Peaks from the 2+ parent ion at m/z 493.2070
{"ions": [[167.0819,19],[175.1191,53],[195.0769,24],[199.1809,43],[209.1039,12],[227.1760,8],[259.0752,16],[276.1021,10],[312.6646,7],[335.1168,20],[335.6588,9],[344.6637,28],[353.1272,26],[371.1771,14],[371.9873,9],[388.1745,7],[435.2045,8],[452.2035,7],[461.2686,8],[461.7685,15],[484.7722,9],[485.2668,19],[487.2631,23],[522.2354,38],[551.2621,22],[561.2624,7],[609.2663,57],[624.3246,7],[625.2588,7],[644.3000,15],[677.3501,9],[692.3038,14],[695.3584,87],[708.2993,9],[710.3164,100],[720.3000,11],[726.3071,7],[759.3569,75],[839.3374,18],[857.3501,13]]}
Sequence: GAM[+15.9949]TSSMER [0.99]
PTMs: oxidation on M3
Elemental formula: C36H64N12O16S2
Monoisotopic mass: 984.4005 Da
Matched intensity: 35%
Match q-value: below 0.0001
From protein: Myelin expression factor 2 (Myef2, Q8C854)
Precursor neutral mass: 984.399 Da
Order not shown by the fragments: G1-A2, M7-E8
Peak labels: 710.3164: y6+, 609.2663: y5+, 175.1191: y1+, 522.2354: y4+, 839.3374: y7-H2O+, 692.3038: y6-H2O+, 857.3501: y7+, 276.1021: b3+, 435.2045: y3+

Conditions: The sample analysed here came from Mus musculus. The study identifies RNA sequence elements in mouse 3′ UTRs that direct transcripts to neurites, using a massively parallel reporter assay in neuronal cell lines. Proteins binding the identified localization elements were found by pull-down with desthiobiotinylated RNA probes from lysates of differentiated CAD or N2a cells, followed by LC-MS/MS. Sample details: material: RNA pull-down eluate from differentiated neuronal cell lysate; extract: desthiobiotinylated RNA affinity purification. Cleaved with trypsin. Acquired on Q Exactive HF. Processing: isotope clusters collapsed and converted to charge 1; other peaks left as measured.